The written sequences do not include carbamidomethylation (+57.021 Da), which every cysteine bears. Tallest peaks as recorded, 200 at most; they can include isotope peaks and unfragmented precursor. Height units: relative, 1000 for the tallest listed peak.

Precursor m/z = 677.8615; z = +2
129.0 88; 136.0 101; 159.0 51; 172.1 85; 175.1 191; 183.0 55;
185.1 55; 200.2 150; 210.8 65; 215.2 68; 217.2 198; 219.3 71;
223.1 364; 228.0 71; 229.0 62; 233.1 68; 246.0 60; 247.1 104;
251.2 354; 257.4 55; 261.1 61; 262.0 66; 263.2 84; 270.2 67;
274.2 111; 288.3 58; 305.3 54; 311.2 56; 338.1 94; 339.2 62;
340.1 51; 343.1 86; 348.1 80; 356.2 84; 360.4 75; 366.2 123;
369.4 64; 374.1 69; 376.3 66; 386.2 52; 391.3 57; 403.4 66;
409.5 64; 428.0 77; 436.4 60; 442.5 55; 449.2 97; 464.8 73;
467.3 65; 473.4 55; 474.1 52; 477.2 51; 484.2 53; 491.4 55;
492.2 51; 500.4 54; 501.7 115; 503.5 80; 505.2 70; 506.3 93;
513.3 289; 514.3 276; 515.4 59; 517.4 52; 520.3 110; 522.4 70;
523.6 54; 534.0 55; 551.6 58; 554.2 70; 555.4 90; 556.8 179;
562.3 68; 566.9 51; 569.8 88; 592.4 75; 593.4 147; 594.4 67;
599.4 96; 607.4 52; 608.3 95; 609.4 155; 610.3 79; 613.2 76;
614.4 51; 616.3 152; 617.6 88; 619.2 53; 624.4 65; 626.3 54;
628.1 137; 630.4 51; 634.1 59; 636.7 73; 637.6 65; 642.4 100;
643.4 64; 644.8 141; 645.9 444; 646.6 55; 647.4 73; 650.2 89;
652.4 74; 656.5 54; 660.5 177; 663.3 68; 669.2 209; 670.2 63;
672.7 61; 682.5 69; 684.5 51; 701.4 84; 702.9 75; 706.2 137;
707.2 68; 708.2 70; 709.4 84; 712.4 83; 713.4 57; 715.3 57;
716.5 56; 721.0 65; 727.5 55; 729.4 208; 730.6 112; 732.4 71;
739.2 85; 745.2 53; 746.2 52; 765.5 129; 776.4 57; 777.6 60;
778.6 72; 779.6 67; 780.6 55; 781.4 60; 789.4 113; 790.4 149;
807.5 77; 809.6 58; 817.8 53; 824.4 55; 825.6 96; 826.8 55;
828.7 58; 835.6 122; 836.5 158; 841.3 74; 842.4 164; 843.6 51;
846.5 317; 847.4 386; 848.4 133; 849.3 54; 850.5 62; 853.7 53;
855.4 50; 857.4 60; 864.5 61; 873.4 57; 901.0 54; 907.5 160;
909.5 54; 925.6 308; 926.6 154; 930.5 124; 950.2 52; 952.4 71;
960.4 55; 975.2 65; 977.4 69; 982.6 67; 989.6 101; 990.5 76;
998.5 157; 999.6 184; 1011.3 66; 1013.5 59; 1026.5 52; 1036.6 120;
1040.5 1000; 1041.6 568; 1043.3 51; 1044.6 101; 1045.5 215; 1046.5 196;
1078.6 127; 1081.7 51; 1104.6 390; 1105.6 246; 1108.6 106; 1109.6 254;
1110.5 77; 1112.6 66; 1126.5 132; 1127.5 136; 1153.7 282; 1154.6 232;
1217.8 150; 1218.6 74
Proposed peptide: HLDM[+15.9949]ILNVEVR
Confidence in the match: 99%
Other candidates: none found
Modifications: oxidation on M4 | Chemical formula: C58H99N17O18S | Matched intensity: 19% | Bonds covered: 9 of 10 | Precursor neutral mass: 1353.708 Da | Order taken from the database: N7-V8
Peak annotations:
y9 1104.6
a2 223.1
b2 251.2
b4 513.3
y9 13C 1105.6
y6 729.4
y1 175.1
y7 842.4
y10 2+ 609.4
y5 616.3
y10 1217.8
b3 366.2
y6 13C 730.6
y2 274.2
y8 989.6
y5-NH3 599.4
b5-H2O 608.3
a3 338.1
y6-NH3 712.4
b3-H2O 348.1
y8 13C 990.5
y10 13C 1218.6
b8 952.4
b2-H2O 233.1
b5 626.3
y3-NH3 386.2
y7 13C 843.6

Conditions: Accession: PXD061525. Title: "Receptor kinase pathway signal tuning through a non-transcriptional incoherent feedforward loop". The analysed material came from Arabidopsis thaliana. Sample conditions: treatment: CLE45 peptide; material: roots; dose: 20 nM; time: 3 h treatment; extract: anti-GFP immunoprecipitate, gel lane 15-250 kDa. Peptides were generated by digestion with trypsin. Source instrument: Orbitrap Fusion. The fragment scans are low resolution (about ±0.5 m/z).